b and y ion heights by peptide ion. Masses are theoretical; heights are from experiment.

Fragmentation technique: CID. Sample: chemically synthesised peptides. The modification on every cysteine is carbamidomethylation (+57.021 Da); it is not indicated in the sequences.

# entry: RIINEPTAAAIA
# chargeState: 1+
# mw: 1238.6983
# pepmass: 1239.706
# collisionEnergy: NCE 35
MZ | norm. int. | Ion
:-: | :-: | :-:
626.3621 | 100 | b(5)+
1150.6578 | 83 | b(11)+
1037.5739 | 42 | b(10)+
497.3195 | 17 | b(4)+
895.4996 | 14 | b(8)+
966.5367 | 14 | b(9)+
614.3508 | 8 | y(7)+
824.4625 | 6 | b(7)+
723.4148 | 4 | b(6)+
383.2765 | 3 | b(3)+

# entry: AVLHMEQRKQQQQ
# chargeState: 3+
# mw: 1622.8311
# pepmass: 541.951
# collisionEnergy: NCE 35
MZ | norm. int. | Ion
:-: | :-: | :-:
727.3701 | 100 | y(11)++
670.8281 | 75 | y(10)++
602.2986 | 41 | y(9)++
739.3882 | 34 | b(12)++
472.2570 | 21 | y(7)++
681.3389 | 10 | b(6)+
675.3589 | 9 | b(11)++
421.2558 | 5 | b(4)+
483.2529 | 4 | b(8)++
611.3297 | 4 | b(10)++
171.1128 | 3 | b(2)+
275.1350 | 3 | y(2)+
809.3975 | 3 | b(7)+
284.1969 | 2 | b(3)+
531.2521 | 2 | y(4)+
536.7783 | 2 | y(8)++
552.2963 | 2 | b(5)+
776.9043 | 2 | y(12)++
405.2024 | 1 | b(7)++
408.2278 | 1 | y(6)++

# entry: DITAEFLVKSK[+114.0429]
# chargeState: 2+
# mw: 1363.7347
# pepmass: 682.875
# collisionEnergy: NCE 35
MZ | norm. int. | Ion
:-: | :-: | :-:
476.2827 | 100 | y(3)+
575.3511 | 75 | y(4)+
348.1878 | 57 | y(2)+
835.5036 | 32 | y(6)+
889.4666 | 27 | b(8)+
790.3981 | 25 | b(7)+
261.1557 | 17 | y(1)+
530.2457 | 17 | b(5)+
688.4352 | 16 | y(5)+
330.1660 | 12 | b(3)+
964.5462 | 12 | y(7)+
1035.5834 | 6 | y(8)+
229.1183 | 5 | b(2)+
401.2031 | 5 | b(4)+
518.2953 | 4 | y(8)++
1104.5935 | 4 | b(10)+
418.2554 | 2 | y(6)++
1136.6310 | 2 | y(9)+
1017.5615 | 1 | b(9)+

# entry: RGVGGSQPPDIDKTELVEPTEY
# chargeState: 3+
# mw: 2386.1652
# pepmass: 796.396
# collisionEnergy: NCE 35
MZ | norm. int. | Ion
:-: | :-: | :-:
875.4601 | 100 | b(17)++
939.9814 | 71 | b(18)++
638.2668 | 52 | y(5)+
1103.5530 | 27 | b(21)++
509.2242 | 26 | y(4)+
642.3318 | 13 | b(7)+
825.9259 | 13 | b(16)++
1039.0316 | 11 | b(20)++
873.4276 | 6 | y(15)++
737.3352 | 3 | y(6)+
769.3839 | 3 | b(15)++
850.4193 | 3 | y(7)+
1064.5483 | 3 | b(11)+
412.1714 | 2 | y(3)+

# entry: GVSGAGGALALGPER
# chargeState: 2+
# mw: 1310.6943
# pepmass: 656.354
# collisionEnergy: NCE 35
MZ | norm. int. | Ion
:-: | :-: | :-:
458.2358 | 100 | y(4)+
854.4730 | 63 | b(11)+
642.3569 | 43 | y(6)+
571.3198 | 41 | y(5)+
940.5211 | 39 | y(10)+
578.3094 | 32 | y(13)++
883.4996 | 32 | y(9)+
755.4410 | 29 | y(7)+
401.2143 | 27 | y(3)+
741.3890 | 21 | b(10)+
911.4945 | 19 | b(12)+
826.4781 | 18 | y(8)+
670.3519 | 11 | b(9)+
557.2678 | 9 | b(8)+
627.8437 | 9 | y(14)++
372.1878 | 8 | b(5)+
429.2092 | 6 | b(6)+
534.7935 | 5 | y(12)++
486.2307 | 4 | b(7)+
1011.5582 | 4 | y(11)+
1068.5796 | 3 | y(12)+
1137.5898 | 3 | b(14)+
244.1292 | 2 | b(3)+
442.2534 | 2 | y(9)++
506.2827 | 2 | y(11)++
1155.6117 | 2 | y(13)+

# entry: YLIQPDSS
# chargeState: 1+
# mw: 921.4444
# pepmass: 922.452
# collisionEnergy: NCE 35
MZ | norm. int. | Ion
:-: | :-: | :-:
405.1616 | 100 | y(4)+
518.2973 | 95 | b(4)+
817.4091 | 64 | b(7)+
533.2202 | 45 | y(5)+
390.2387 | 23 | b(3)+
646.3043 | 21 | y(6)+
277.1547 | 18 | b(2)+
730.3770 | 15 | b(6)+
615.3501 | 5 | b(5)+
759.3883 | 5 | y(7)+

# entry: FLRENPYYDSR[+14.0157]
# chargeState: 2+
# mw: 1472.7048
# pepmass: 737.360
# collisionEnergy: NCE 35
MZ | norm. int. | Ion
:-: | :-: | :-:
1198.5527 | 100 | b(9)+
276.1666 | 44 | y(2)+
814.3730 | 6 | y(6)+
660.3464 | 5 | b(5)+
928.4159 | 4 | y(7)+
1057.4585 | 4 | y(8)+
663.8255 | 3 | y(10)++
920.4625 | 3 | b(7)+
1285.5848 | 3 | b(10)+
417.2609 | 2 | b(3)+
546.3035 | 2 | b(4)+
554.2569 | 2 | y(4)+
599.7800 | 2 | b(9)++
643.2960 | 2 | b(10)++
1083.5258 | 2 | b(8)+
529.2329 | 1 | y(8)++
607.2834 | 1 | y(9)++
717.3203 | 1 | y(5)+

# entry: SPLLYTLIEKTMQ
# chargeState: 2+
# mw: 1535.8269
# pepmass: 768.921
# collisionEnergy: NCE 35
MZ | norm. int. | Ion
:-: | :-: | :-:
636.3021 | 100 | y(5)+
749.3862 | 67 | y(6)+
963.5179 | 67 | y(8)+
1126.5813 | 67 | y(9)+
1390.7650 | 67 | b(12)+
507.2596 | 50 | y(4)+
1259.7246 | 50 | b(11)+
574.3235 | 33 | b(5)+
695.8862 | 33 | b(12)++
862.4703 | 33 | y(7)+
901.5393 | 33 | b(8)+
1030.5819 | 33 | b(9)+
411.2602 | 17 | b(4)+
630.3659 | 17 | b(11)++
675.3712 | 17 | b(6)+
788.4553 | 17 | b(7)+
1158.6769 | 17 | b(10)+

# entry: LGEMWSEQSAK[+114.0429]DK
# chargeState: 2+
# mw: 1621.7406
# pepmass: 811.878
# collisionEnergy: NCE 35
MZ | norm. int. | Ion
:-: | :-: | :-:
1006.4800 | 100 | y(8)+
662.3468 | 54 | y(5)+
1192.5593 | 47 | y(9)+
755.3356 | 40 | y(12)++
919.4479 | 29 | y(7)+
504.2776 | 22 | y(3)+
790.4053 | 22 | y(6)+
575.3148 | 17 | y(4)+
617.2752 | 16 | b(5)+
1361.6155 | 11 | b(11)+
300.1554 | 10 | b(3)+
431.1959 | 10 | b(4)+
726.8248 | 8 | y(11)++
961.4084 | 8 | b(8)+
1323.5997 | 7 | y(10)+
1476.6423 | 7 | b(12)+
262.1397 | 6 | y(2)+
704.3073 | 6 | b(6)+
596.7833 | 5 | y(9)++
1119.4775 | 5 | b(10)+
738.8248 | 4 | b(12)++
833.3498 | 4 | b(7)+
1048.4404 | 4 | b(9)+

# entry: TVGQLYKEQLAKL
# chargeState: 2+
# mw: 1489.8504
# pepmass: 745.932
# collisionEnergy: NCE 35
MZ | norm. int. | Ion
:-: | :-: | :-:
645.8745 | 100 | y(11)++
1231.6681 | 79 | b(11)+
992.5775 | 43 | y(8)+
1160.6310 | 34 | b(10)+
1105.6616 | 26 | y(9)+
829.5142 | 23 | y(7)+
1290.7416 | 16 | y(11)+
1047.5470 | 15 | b(9)+
701.4192 | 14 | y(6)+
662.3508 | 13 | b(6)+
680.3852 | 13 | b(12)++
919.4883 | 13 | b(8)+
260.1969 | 12 | y(2)+
499.2875 | 10 | b(5)+
572.3766 | 8 | y(5)+
616.3377 | 8 | b(11)++
331.2340 | 7 | y(3)+
444.3181 | 7 | y(4)+
617.3637 | 7 | y(10)++
695.4086 | 6 | y(12)++
1233.7201 | 6 | y(10)+
386.2034 | 5 | b(4)+
580.8192 | 5 | b(10)++
790.4457 | 5 | b(7)+
553.3344 | 4 | y(9)++
524.2771 | 3 | b(9)++
351.2133 | 2 | y(6)++
258.1448 | 1 | b(3)+
496.7924 | 1 | y(8)++

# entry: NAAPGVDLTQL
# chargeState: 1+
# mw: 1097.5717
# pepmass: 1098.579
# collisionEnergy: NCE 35
MZ | norm. int. | Ion
:-: | :-: | :-:
842.4618 | 100 | y(8)+
913.4989 | 23 | y(9)+
967.4843 | 13 | b(10)+
839.4258 | 6 | b(9)+
738.3781 | 3 | b(8)+
984.5360 | 2 | y(10)+
510.2671 | 1 | b(6)+

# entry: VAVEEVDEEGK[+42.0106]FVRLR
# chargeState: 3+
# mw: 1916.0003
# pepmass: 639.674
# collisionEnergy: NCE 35
MZ | norm. int. | Ion
:-: | :-: | :-:
873.9547 | 100 | y(14)++
824.4205 | 59 | y(13)++
759.8992 | 28 | y(12)++
909.4733 | 23 | y(15)++
695.3779 | 14 | y(11)++
815.4096 | 5 | b(14)++
588.3302 | 4 | y(9)++
627.3348 | 4 | b(6)+
270.1812 | 3 | b(3)+
528.2664 | 3 | b(5)+
399.2238 | 2 | b(4)+
459.2876 | 2 | y(7)++
523.8089 | 1 | y(8)++

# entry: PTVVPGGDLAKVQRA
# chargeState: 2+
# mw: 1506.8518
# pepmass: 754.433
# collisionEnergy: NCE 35
MZ | norm. int. | Ion
:-: | :-: | :-:
1111.6218 | 100 | y(11)+
556.3146 | 28 | y(11)++
605.8488 | 13 | y(12)++
709.9094 | 13 | b(14)++
397.2445 | 10 | b(4)+
723.3672 | 9 | b(8)+
298.1761 | 8 | b(3)+
785.4992 | 7 | y(7)+
655.3830 | 6 | y(13)++
705.9068 | 5 | y(14)++
1014.5691 | 4 | y(10)+
1210.6902 | 4 | y(12)+
473.2831 | 3 | y(4)+
601.3780 | 3 | y(5)+
672.4152 | 3 | y(6)+
957.5476 | 3 | y(9)+
494.2973 | 2 | b(5)+
836.4512 | 2 | b(9)+
907.4883 | 2 | b(10)+
1035.5834 | 2 | b(11)+
900.5261 | 1 | y(8)+
1134.6517 | 1 | b(12)+

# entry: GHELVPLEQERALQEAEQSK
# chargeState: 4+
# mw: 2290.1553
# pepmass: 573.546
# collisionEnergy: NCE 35
MZ | norm. int. | Ion
:-: | :-: | :-:
708.8575 | 100 | y(12)++
736.8964 | 73 | b(13)++
536.2827 | 72 | b(5)+
585.9672 | 71 | y(15)+++
773.3788 | 69 | y(13)++
491.2460 | 60 | y(4)+
534.2863 | 55 | b(14)+++
644.8359 | 55 | b(11)++
691.3257 | 55 | y(6)+
438.2347 | 50 | b(8)++
562.2831 | 49 | y(5)+
680.3544 | 35 | b(12)++
466.7378 | 34 | y(8)++
800.9257 | 34 | b(14)++
373.7134 | 29 | b(7)++
746.4196 | 27 | b(7)+
317.1714 | 26 | b(6)++
472.9074 | 25 | y(12)+++
865.4470 | 24 | b(15)++
502.2640 | 23 | b(9)++
515.9216 | 19 | y(13)+++
410.1958 | 16 | y(7)++
580.3069 | 15 | y(10)++
819.3843 | 14 | y(7)+
600.9795 | 12 | b(16)+++
553.6163 | 11 | y(14)+++
566.7853 | 11 | b(10)++
453.9054 | 9 | b(12)+++
633.3355 | 9 | b(6)+
875.4622 | 9 | b(8)+
878.4472 | 8 | y(15)++
829.9208 | 7 | y(14)++
324.1302 | 6 | b(3)+
430.2263 | 6 | b(11)+++
699.6989 | 6 | y(18)+++
234.1448 | 5 | y(2)+
346.1665 | 5 | y(6)++
362.2034 | 5 | y(3)+
437.2143 | 5 | b(4)+
656.6848 | 5 | y(17)+++
686.6799 | 5 | b(18)+++
643.9937 | 4 | b(17)+++
715.6906 | 4 | b(19)+++
745.3853 | 4 | y(19)+++
932.4683 | 4 | y(8)+
281.6452 | 3 | y(5)++
195.0876 | 2 | b(2)+
268.6450 | 2 | b(5)++
387.2070 | 2 | y(10)+++
246.1266 | 1 | y(4)++
900.9656 | 1 | b(16)++
984.5234 | 1 | y(17)++